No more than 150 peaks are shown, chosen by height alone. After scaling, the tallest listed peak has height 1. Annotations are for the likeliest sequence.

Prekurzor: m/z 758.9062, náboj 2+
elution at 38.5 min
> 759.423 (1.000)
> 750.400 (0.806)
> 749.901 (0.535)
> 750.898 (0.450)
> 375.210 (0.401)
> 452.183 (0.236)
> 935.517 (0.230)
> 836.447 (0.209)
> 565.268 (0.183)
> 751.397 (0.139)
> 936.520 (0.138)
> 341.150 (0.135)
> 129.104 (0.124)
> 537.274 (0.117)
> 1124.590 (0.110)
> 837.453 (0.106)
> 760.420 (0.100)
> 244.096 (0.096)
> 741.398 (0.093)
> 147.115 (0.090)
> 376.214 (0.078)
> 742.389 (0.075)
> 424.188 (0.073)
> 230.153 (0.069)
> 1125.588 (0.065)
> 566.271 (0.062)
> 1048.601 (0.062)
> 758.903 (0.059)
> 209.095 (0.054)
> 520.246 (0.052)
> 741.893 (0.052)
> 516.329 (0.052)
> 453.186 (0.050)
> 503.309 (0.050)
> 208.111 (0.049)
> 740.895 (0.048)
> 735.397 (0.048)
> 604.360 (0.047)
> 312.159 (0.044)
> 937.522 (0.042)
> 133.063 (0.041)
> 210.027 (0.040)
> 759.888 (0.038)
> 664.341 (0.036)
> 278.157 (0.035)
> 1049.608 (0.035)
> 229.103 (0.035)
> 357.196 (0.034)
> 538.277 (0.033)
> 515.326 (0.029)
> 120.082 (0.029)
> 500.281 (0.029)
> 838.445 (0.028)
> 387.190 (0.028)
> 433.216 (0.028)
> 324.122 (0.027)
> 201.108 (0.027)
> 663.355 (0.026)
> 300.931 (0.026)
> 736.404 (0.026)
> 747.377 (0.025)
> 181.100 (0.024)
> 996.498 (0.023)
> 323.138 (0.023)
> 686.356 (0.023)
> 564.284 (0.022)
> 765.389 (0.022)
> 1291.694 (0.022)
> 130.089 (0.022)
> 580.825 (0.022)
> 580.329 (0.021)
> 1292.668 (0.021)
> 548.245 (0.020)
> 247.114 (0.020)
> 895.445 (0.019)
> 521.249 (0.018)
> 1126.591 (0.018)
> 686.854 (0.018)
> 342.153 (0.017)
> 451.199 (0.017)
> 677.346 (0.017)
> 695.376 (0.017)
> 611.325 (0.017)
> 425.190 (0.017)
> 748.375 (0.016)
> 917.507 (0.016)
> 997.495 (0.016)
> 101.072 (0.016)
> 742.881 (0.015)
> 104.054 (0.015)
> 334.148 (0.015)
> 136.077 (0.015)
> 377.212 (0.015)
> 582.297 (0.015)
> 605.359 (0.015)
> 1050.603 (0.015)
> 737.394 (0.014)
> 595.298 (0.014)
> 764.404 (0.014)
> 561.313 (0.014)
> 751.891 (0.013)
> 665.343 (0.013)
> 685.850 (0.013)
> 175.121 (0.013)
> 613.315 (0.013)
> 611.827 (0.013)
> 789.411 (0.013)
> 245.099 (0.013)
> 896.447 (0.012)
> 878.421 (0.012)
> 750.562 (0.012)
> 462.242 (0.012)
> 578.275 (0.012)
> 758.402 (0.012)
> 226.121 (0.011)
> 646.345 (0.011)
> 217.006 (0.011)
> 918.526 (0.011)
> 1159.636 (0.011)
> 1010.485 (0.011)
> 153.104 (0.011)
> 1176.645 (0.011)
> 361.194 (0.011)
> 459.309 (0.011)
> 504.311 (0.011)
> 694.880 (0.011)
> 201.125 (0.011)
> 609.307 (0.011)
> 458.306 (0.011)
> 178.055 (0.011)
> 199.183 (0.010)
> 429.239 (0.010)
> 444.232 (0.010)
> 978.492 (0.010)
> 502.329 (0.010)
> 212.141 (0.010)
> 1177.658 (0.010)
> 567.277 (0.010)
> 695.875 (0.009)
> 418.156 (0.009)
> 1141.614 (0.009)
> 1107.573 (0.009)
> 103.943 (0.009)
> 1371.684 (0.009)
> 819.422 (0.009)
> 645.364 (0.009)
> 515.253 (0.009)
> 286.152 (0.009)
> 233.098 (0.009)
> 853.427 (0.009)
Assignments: 147.115 is y1, 278.157 is y2, 375.210 is y3, 503.309 is y4, 604.360 is y5, 735.397 is y6, 836.447 is y7, 935.517 is y8, 1048.601 is y9, 1176.645 is y10, 1291.694 is y11, 646.345 is y11++, 694.880 is y12++, 226.121 is b2, 341.150 is b3, 582.297 is b5, 685.850 is b12++, 129.104 is y1-H2O, 130.089 is y1-NH3, 819.422 is y7-NH3, 917.507 is y8-H2O, 1159.636 is y10-NH3, 580.329 is y10-NH3++, 686.356 is y12-NH3++, 208.111 is b2-H2O, 209.095 is b2-NH3, 323.138 is b3-H2O, 324.122 is b3-NH3, 451.199 is b4-H2O, 452.183 is b4-NH3, 564.284 is b5-H2O, 565.268 is b5-NH3, 663.355 is b6-H2O, 664.341 is b6-NH3, 764.404 is b7-H2O, 765.389 is b7-NH3, 895.445 is b8-H2O, 996.498 is b9-H2O, 1124.590 is b10-H2O, 611.325 is b11-H2O++, 677.346 is b12-NH3++, 101.072 is a1, 749.901 is prec-H2O++, 750.400 is prec-NH3++, 758.903 is prec++, 201.108 is internal PM-CO, 201.125 is internal VT, 212.141 is internal TK-H2O, 229.103 is internal PM, 230.153 is internal TK, 233.098 is internal TM, 244.096 is internal DQ, 334.148 is internal TMT, 361.194 is internal MTK, 433.216 is internal VTMT, 462.242 is internal TMTK, 104.054 is imm(M), 245.099 is internal DQ isotope, 342.153 is b3 isotope, 376.214 is y3 isotope, 453.186 is b4-NH3 isotope, 504.311 is y4 isotope, 566.271 is b5-NH3 isotope, 567.277 is b5-NH3 2nd isotope, 605.359 is y5 isotope, 611.827 is b11-H2O++ isotope, 665.343 is b6-NH3 isotope, 686.854 is y12-NH3++ isotope, 695.376 is y12++ isotope, 695.875 is y12++ 2nd isotope, 736.404 is y6 isotope, 750.898 is prec-NH3++ isotope, 751.397 is prec-NH3++ 2nd isotope, 837.453 is y7 isotope, 896.447 is b8-H2O isotope, 936.520 is y8 isotope, 937.522 is y8 2nd isotope, 997.495 is b9-H2O isotope, 1049.608 is y9 isotope, 1050.603 is y9 2nd isotope, 1125.588 is b10-H2O isotope, 1126.591 is b10-H2O 2nd isotope, 1177.658 is y10 isotope
Assignment: QPDQIVTMTKPMK
ID confidence: confident
Formula: C65H113N17O20S2
Calculated mass: 1515.7789 Da
Error: +12.5 ppm
Share of listed intensity explained: 68%
Residues the ladder does not order: none

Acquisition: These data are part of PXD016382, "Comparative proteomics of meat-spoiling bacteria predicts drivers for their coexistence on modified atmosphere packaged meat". The sample: material: bacterial cells; medium: meat simulation medium; time: exponential growth phase. The proteins had been digested by trypsin. MS2 spectra: HCD, acquired on Q Exactive HF-X.